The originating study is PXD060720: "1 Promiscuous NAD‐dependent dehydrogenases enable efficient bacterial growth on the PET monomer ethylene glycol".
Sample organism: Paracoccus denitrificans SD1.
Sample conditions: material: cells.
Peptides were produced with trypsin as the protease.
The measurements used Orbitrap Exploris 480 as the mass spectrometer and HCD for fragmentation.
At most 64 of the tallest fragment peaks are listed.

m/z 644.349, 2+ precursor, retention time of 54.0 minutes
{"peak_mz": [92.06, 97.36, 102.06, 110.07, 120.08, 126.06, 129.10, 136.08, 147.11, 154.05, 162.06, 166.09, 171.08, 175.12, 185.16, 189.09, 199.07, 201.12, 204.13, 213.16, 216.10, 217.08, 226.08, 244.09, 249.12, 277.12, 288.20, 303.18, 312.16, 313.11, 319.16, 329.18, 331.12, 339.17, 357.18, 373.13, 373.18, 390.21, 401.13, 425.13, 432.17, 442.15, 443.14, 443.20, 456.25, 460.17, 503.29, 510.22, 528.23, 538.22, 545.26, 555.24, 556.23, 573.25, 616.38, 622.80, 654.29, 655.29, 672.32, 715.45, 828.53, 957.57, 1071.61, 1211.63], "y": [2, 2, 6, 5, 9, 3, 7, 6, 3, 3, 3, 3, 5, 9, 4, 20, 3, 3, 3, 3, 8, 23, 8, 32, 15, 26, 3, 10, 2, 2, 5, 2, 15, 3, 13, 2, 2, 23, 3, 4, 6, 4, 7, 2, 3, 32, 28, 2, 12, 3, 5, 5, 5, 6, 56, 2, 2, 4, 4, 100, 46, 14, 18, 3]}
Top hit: SENEIVILSGAR - near certain
PTMs: none
Bonds covered: 9 of 11
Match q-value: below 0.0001
Order taken from the database: S1-E2, G10-A11
Fragment annotation: 715.45 = y7, 616.38 = y6, 828.53 = y8, 460.17 = b4, 244.09 = EN internal, 503.29 = y5, 217.08 = b2, 390.21 = y4, 189.09 = a2, 1071.61 = y10, 331.12 = b3, 957.57 = y9, 357.18 = NEI internal, 303.18 = y3, 175.12 = y1, 226.08 = EN-H2O internal, 216.10 = SGA internal, 443.14 = b4-NH3, 573.25 = b5, 432.17 = a4, 102.06 = imm E, 556.23 = b5-NH3, 555.24 = b5-H2O, 545.26 = a5, 442.15 = b4-H2O, 185.16 = IV-CO internal, 655.29 = b6-NH3, 672.32 = b6, 201.12 = LS internal, 199.07 = b2-H2O, 339.17 = NEI-H2O internal, 213.16 = IV internal, 456.25 = NEIV internal, 373.18 = y4-NH3, 313.11 = b3-H2O, 329.18 = LSGA internal, 373.13 = ENE internal